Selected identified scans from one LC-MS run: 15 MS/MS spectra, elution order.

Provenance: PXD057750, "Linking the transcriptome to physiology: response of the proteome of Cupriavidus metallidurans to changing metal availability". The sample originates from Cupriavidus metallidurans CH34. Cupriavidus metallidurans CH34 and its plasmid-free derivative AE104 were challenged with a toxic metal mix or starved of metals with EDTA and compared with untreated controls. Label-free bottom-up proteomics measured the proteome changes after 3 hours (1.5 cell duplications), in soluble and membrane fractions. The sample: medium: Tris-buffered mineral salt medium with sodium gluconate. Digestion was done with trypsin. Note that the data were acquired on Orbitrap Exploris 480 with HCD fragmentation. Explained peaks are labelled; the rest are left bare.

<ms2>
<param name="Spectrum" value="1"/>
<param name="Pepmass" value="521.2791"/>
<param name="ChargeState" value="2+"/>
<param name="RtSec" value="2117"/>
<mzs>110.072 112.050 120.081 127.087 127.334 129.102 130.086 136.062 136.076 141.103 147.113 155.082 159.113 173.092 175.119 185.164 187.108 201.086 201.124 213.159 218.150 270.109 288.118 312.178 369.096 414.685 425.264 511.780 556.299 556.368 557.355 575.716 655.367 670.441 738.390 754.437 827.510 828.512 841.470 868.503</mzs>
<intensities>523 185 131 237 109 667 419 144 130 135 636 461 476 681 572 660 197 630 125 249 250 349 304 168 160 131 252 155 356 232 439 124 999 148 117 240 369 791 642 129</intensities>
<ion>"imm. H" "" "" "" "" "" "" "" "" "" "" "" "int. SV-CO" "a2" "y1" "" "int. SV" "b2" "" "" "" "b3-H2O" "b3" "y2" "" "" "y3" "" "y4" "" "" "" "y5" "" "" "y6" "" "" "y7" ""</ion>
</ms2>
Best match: AESVVMIHR (prob. 99%)
Theoretical neutral mass: 1040.5437 Da

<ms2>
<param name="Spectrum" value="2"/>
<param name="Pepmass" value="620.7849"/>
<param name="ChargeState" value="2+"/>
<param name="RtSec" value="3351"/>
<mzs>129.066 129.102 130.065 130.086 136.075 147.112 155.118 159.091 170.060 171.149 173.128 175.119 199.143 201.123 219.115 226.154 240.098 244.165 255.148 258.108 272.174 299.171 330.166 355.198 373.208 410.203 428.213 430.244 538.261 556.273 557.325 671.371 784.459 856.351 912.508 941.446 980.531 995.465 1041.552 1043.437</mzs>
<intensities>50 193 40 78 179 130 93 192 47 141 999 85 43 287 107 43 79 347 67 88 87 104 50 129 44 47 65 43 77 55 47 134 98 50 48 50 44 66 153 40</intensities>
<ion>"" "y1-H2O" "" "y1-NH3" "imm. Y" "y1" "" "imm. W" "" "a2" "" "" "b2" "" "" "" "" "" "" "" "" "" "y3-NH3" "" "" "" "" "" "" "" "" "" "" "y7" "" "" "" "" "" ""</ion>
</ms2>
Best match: VVWC[Carbamidomethyl]DYAAEK (prob. 90%)
Theoretical neutral mass: 1239.5594 Da
Probable second peptide in the scan: TVEQINALEPK/2 at m/z 621.34, with b2 at 201.123, y2 at 244.165, y3 at 373.208, y5 at 557.325, y6 at 671.371, y7 at 784.459, y9 at 1041.552

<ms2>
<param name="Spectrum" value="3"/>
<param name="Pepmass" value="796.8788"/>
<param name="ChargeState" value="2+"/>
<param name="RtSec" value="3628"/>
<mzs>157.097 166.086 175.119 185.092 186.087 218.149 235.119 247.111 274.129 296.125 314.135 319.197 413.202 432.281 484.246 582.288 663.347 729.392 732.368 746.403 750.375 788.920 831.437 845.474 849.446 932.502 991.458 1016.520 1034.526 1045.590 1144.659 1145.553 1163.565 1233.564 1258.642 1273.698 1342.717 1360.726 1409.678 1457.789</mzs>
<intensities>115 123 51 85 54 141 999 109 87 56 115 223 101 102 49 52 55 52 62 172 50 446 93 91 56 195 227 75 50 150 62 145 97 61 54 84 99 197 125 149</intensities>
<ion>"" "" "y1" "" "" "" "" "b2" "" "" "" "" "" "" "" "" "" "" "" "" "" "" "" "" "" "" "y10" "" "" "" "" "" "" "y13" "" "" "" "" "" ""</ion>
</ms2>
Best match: VM[Oxidation]IGANPGGGFDQTGR (prob. 90%)
Theoretical neutral mass: 1591.7413 Da

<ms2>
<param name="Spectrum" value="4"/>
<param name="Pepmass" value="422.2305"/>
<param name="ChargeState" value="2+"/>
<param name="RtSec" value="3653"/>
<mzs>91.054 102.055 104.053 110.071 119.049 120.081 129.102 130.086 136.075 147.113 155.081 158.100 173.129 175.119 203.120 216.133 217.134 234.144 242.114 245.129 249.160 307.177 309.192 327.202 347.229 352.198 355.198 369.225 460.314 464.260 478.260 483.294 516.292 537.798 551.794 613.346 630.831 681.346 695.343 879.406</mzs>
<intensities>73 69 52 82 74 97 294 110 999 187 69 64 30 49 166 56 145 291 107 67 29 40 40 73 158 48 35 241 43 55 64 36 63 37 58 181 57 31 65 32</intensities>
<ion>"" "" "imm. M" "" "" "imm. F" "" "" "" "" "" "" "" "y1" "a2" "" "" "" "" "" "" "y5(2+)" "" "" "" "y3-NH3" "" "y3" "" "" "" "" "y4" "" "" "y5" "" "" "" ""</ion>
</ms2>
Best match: MVPFPPR (prob. 95%)
Theoretical neutral mass: 842.4473 Da

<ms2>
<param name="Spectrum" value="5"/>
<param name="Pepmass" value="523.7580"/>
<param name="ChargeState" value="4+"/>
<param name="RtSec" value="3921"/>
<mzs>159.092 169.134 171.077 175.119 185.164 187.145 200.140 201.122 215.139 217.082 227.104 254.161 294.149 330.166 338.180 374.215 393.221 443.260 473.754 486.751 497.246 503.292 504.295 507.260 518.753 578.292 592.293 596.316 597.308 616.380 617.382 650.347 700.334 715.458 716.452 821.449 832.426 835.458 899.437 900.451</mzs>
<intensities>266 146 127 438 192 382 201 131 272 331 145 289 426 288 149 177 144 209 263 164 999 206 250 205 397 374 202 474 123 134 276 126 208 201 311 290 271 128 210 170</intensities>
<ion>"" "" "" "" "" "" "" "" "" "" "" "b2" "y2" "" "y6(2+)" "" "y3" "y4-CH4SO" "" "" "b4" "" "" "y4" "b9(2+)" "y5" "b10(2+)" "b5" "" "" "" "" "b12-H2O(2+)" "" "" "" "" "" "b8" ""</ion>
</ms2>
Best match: RPQDVVGM[Oxidation]HFFSPANVM[Oxidation]K (prob. 99%)
Theoretical neutral mass: 2091.0030 Da

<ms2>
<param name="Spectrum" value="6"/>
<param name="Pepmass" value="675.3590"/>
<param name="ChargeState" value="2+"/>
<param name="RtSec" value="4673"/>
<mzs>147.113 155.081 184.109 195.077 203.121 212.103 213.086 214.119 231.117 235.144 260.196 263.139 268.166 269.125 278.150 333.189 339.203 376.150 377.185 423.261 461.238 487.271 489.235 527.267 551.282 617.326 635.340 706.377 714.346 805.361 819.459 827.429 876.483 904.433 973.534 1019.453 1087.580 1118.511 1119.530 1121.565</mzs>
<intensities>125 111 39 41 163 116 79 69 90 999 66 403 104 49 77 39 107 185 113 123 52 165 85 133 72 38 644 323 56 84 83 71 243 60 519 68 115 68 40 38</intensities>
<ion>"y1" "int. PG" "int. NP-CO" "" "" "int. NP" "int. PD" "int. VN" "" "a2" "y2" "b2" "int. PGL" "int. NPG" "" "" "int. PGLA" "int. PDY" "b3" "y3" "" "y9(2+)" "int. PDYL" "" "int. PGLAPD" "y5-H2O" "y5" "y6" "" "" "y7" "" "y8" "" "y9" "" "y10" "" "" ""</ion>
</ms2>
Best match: YVNPGLAPDYLK (prob. 99%)
Theoretical neutral mass: 1348.7027 Da
Probable second peptide in the scan: MVVDVGNWDASR/2 at m/z 674.82, with b2 at 231.117, y3 at 333.189, y7 at 805.361, y8 at 904.433, y9 at 1019.453

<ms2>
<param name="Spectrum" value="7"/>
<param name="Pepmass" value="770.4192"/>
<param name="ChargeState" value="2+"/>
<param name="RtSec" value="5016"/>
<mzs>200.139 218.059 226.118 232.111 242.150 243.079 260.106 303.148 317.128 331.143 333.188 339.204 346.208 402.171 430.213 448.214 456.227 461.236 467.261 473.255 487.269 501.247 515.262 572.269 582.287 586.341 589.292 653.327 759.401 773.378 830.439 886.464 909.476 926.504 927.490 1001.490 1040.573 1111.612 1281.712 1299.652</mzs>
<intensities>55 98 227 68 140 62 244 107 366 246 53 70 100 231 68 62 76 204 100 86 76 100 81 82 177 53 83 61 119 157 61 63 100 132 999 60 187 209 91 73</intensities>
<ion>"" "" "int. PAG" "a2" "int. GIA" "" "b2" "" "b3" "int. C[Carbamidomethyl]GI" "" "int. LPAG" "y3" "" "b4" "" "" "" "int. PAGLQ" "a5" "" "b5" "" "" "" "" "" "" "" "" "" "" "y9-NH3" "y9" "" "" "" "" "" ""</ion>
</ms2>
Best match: VC[Carbamidomethyl]GIALPAGLQNAQK (prob. 90%)
Theoretical neutral mass: 1538.8239 Da

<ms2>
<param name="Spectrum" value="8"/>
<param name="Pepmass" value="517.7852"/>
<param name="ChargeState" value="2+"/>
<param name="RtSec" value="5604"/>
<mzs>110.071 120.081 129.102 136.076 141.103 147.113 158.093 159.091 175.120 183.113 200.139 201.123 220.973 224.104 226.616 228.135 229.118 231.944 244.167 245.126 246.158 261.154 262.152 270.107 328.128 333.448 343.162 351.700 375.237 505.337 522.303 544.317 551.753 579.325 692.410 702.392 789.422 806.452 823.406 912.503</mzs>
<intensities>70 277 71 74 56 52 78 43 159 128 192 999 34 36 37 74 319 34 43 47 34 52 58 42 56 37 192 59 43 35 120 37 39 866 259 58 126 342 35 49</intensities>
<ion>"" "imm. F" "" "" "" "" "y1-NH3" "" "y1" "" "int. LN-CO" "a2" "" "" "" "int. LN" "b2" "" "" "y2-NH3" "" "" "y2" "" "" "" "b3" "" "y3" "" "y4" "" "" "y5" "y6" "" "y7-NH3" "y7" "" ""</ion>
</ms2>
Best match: DLNIGFISR (prob. 99%)
Theoretical neutral mass: 1033.5556 Da

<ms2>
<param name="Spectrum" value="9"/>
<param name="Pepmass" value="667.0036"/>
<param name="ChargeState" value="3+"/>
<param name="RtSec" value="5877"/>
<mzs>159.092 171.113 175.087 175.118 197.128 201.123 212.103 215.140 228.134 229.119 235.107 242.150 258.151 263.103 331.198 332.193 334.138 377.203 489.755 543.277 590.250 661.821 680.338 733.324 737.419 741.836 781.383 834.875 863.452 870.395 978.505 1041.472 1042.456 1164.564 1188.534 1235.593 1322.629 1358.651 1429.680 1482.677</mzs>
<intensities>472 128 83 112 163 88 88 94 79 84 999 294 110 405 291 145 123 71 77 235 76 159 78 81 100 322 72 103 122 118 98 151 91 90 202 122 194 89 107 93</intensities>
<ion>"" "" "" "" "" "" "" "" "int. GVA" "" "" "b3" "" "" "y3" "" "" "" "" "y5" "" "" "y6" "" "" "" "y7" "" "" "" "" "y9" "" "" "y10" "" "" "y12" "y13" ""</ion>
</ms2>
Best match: AAVATGVAGLFMETHPDPSK (prob. 90%)
Theoretical neutral mass: 1997.9881 Da
Probable second peptide in the scan: DFAWC[Carbamidomethyl]SAADDRDLFGQK/3 at m/z 667.96, with b2 at 263.103, y3 at 332.193, b3 at 334.138, y8 at 978.505, y10 at 1164.564, y12 at 1322.629

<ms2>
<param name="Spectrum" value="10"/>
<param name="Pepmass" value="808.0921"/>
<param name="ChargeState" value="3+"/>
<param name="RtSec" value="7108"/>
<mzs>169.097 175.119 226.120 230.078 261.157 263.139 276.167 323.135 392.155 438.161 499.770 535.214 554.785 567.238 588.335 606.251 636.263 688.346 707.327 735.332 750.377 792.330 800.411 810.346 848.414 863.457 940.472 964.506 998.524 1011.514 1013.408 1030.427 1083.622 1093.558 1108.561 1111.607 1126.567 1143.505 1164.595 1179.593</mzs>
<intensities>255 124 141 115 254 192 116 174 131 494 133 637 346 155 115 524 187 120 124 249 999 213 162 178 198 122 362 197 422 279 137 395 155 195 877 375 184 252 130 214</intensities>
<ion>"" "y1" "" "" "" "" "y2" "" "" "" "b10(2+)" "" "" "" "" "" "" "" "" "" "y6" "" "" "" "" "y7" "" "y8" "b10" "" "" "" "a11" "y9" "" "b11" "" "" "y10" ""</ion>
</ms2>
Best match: TSLSRPVEGAIFAETIPFTETR (prob. 90%)
Theoretical neutral mass: 2421.2540 Da

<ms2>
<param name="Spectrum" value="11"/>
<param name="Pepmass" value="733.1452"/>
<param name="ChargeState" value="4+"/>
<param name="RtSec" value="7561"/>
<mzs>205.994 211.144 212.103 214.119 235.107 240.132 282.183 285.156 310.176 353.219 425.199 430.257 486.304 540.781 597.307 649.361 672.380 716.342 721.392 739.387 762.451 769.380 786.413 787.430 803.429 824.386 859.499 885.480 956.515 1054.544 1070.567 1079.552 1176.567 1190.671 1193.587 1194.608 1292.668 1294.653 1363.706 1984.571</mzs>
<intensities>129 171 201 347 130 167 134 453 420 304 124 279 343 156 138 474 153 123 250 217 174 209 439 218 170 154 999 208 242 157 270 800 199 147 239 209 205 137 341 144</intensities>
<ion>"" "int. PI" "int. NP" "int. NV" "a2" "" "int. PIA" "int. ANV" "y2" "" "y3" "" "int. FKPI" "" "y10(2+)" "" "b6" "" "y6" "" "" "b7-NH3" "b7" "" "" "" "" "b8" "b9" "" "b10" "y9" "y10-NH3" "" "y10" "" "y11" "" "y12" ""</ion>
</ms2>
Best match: DFKPIANVANVANVIAVNPNFPAKDYK (prob. 90%)
Theoretical neutral mass: 2928.5498 Da

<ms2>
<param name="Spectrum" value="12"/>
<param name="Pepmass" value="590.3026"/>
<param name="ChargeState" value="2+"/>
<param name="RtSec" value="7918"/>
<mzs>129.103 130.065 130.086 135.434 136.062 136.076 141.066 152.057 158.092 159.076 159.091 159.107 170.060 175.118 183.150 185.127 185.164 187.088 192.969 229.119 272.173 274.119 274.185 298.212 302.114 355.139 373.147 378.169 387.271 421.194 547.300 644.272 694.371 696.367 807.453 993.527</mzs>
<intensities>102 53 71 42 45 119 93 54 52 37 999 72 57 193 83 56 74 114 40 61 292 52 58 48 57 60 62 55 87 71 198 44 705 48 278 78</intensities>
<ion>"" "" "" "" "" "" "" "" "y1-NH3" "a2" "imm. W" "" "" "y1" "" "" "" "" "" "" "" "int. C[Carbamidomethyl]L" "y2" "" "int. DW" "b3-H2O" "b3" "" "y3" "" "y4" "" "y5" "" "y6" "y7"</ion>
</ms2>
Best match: ADWIFC[Carbamidomethyl]LVR (prob. 99%)
Theoretical neutral mass: 1178.5907 Da

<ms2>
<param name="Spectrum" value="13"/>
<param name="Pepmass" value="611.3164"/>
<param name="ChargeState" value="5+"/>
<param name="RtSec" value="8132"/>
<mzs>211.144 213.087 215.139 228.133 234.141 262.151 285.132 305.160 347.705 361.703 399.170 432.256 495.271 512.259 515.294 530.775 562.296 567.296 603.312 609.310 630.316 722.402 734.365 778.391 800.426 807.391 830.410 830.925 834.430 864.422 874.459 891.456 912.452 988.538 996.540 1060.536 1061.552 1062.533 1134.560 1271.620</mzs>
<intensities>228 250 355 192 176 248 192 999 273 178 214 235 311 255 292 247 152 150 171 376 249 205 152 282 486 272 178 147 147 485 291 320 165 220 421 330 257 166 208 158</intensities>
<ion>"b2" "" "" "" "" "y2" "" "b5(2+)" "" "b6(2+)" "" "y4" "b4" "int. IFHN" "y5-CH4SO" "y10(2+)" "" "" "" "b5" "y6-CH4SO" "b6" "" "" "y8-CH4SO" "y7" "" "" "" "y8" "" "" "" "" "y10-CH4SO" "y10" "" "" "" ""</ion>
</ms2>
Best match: PIFHNLPDWLAHLETAHPVGIDM[Oxidation]GLSR (prob. 90%)
Theoretical neutral mass: 3051.5389 Da

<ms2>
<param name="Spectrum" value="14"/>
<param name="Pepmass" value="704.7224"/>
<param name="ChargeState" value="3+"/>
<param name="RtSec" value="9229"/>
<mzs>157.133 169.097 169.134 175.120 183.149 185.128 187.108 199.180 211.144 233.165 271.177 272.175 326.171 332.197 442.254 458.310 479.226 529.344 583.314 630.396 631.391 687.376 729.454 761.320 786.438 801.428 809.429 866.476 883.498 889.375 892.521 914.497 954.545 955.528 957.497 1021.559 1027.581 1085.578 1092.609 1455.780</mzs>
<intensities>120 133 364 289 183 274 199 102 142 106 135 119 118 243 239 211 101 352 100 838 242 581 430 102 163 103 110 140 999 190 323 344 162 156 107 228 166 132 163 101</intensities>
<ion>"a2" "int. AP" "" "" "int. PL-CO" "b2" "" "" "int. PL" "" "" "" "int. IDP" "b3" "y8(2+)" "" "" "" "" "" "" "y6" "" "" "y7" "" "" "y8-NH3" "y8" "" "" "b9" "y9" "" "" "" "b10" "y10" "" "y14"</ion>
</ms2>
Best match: IAFIDPLSGLMAPVGQNQLK (prob. 90%)
Theoretical neutral mass: 2111.1449 Da
Probable second peptide in the scan: LDDAGM[Oxidation]AAQMAEYVTAAVLR/3 at m/z 704.67, with y1 at 175.120, y4 at 458.310, y5 at 529.344, y6 at 630.396, b9 at 889.375, y8 at 892.521, y10 at 1092.609

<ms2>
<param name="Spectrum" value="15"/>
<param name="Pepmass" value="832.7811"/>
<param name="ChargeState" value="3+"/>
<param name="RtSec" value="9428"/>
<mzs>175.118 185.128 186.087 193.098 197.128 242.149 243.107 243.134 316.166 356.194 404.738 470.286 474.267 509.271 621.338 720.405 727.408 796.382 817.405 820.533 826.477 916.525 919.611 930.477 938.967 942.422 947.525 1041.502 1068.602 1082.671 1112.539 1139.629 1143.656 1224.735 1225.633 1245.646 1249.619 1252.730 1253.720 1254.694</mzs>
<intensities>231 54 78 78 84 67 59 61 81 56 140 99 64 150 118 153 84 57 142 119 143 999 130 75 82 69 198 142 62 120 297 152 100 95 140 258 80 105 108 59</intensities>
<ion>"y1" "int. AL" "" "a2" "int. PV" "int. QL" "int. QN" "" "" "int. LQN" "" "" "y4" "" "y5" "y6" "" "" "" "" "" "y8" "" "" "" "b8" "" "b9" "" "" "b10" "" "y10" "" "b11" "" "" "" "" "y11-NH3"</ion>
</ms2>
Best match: GYDQLIHDVALQNLPVVFALDR (prob. 90%)
Theoretical neutral mass: 2495.3173 Da
Probable second peptide in the scan: RLGAEVTVLEALPAFLGAADEGVAK/3 at m/z 833.13, with b7 at 727.408, y9 at 817.405, b8 at 826.477, b10 at 1068.602, y13 at 1245.646, b12 at 1252.730